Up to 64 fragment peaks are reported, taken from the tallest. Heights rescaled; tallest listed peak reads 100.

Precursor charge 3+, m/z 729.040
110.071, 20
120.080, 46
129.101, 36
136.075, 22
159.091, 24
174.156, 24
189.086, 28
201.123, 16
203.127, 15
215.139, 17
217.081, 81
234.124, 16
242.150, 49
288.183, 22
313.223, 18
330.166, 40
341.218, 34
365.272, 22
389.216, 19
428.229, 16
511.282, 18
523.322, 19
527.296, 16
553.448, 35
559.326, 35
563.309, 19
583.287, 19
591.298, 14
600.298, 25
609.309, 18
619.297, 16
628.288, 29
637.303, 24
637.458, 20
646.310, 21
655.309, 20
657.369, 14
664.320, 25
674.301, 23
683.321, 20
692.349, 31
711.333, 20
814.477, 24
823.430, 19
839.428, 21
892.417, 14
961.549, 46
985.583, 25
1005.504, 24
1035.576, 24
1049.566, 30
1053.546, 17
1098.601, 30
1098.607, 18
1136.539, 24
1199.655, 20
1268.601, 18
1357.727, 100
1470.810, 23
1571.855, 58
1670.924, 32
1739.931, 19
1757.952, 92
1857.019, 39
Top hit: DVVSGHPEAIMPLFESLSTR - 80%
Peaks accounted for: 110.071 [imm. H], 120.080 [imm. F], 839.428 [y7], 892.417 [b9], 1005.504 [b10], 1049.566 [y9], 1136.539 [b11]

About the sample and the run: The enzyme used for digestion was trypsin.